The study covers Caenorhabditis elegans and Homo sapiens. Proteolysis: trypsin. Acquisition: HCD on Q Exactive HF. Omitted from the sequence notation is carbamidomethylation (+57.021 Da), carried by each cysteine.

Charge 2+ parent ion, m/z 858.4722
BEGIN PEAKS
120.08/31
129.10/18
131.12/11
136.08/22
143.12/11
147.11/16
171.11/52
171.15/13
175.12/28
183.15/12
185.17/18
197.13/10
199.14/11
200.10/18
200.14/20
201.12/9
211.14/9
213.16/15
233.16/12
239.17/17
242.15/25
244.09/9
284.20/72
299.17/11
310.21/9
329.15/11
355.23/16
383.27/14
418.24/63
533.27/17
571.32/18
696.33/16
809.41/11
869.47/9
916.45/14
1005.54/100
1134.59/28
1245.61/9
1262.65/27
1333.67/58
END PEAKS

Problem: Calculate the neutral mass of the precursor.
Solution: The neutral mass is 1714.930 Da, from (m/z − 1.00728) × 2.

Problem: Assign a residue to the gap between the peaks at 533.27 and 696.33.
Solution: The step is 163.06; tyrosine (Y) has residue mass 163.06 and matches it.

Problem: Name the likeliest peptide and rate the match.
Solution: VALVAQEPVLYN(deam)GSVR
Confidence in the match: confident

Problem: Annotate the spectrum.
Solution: 136.08: immonium Y | 143.12: a2 | 171.11: b2 | 175.12: y1 | 185.17: int LV-CO | 197.13: int PV | 200.10: int AQ | 213.16: int LV | 284.20: b3 | 299.17: int VAQ | 310.21: int PVL | 329.15: int AQE | 383.27: b4 | 418.24: y4 | 533.27: y5 | 696.33: y6 | 809.41: y7 | 1005.54: y9 | 1134.59: y10 | 1245.61: y11-NH3 | 1262.65: y11 | 1333.67: y12